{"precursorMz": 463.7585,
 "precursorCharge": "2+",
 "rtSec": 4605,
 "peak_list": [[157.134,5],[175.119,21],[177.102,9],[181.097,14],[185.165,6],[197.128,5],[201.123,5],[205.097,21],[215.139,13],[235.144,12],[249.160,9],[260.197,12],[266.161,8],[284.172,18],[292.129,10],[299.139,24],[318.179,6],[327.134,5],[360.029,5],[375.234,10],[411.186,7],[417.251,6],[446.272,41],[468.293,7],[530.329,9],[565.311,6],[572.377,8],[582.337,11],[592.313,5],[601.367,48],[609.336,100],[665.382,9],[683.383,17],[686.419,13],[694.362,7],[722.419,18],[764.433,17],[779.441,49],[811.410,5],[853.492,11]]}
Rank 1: FGIYATVR - firm, 99%
PTMs: none | Formula: C44H67N11O11 | Protein: Small ribosomal subunit protein uS9 (rpsI, O67723) | Location: 78-85 | Measured neutral mass: 925.502 Da | Order not fixed by the main ion series: T6-V7
Annotation: y1 at 175.12 | y3 at 375.23 | y4 at 446.27 | y5 at 609.34 | y6 at 722.42 | y7 at 779.44 | b2 at 205.10 | b3 at 318.18 | y5-NH3 at 592.31 | a2 at 177.10 | int(TV) at 201.12

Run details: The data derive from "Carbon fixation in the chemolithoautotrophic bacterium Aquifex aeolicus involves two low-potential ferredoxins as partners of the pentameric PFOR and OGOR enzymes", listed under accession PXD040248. The sample was sourced from Aquifex aeolicus. Cells lysed, total soluble and membrane proteins solubilised in 5% SDS, trypsin digested on S-Trap micro columns; nano-LC C18 (EASY-spray) on Q Exactive Plus, top-10 data-dependent acquisition, Proteome Discoverer/Sequest search. Recorded for this sample: strain: VF5; material: cells; medium: SME mineral medium with thiosulfate under H2/CO2; time: late exponential phase; extract: total protein extract (5% SDS), S-Trap digestion. Proteolytic enzyme: trypsin. The spectra were recorded with HCD fragmentation.